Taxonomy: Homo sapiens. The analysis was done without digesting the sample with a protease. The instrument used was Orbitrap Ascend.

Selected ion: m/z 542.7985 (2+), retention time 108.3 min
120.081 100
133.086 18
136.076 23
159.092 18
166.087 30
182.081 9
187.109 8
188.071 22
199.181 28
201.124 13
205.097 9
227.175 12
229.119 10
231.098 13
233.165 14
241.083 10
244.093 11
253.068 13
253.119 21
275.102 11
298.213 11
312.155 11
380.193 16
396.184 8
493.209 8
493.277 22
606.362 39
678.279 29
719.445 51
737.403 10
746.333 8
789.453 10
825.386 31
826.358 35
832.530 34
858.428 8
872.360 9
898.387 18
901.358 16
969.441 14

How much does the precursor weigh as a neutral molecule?
Neutral mass: 1083.582 Da; formula: (m/z − 1.00728) × 2.

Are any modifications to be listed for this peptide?
No modifications to list.

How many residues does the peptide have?
Peptide length = 9 residues.

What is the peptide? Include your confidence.
ILLEHIIMC (prob. 0.95)

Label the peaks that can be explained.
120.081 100 ?
133.086 18 ?
136.076 23 ?
159.092 18 ?
166.087 30 ?
182.081 9 ?
187.109 8 ?
188.071 22 ?
199.181 28 a2
201.124 13 ?
205.097 9 ?
227.175 12 b2
229.119 10 ?
231.098 13 ?
233.165 14 ?
241.083 10 ?
244.093 11 ?
253.068 13 y2
253.119 21 ?
275.102 11 ?
298.213 11 ?
312.155 11 ?
380.193 16 internal LEH
396.184 8 ?
493.209 8 ?
493.277 22 internal LLEH
606.362 39 b5
678.279 29 ?
719.445 51 b6
737.403 10 ?
746.333 8 ?
789.453 10 ?
825.386 31 ?
826.358 35 ?
832.530 34 b7
858.428 8 y7
872.360 9 ?
898.387 18 ?
901.358 16 ?
969.441 14 ?

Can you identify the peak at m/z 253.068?
mz=253.068; ion=y2; description=the last 2 residues (MC), charge 1+

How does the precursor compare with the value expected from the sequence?
The theoretical value, m/z 542.7983, yields a relative error of +0.4 ppm.

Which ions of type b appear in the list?
b2, b5, b6 and b7.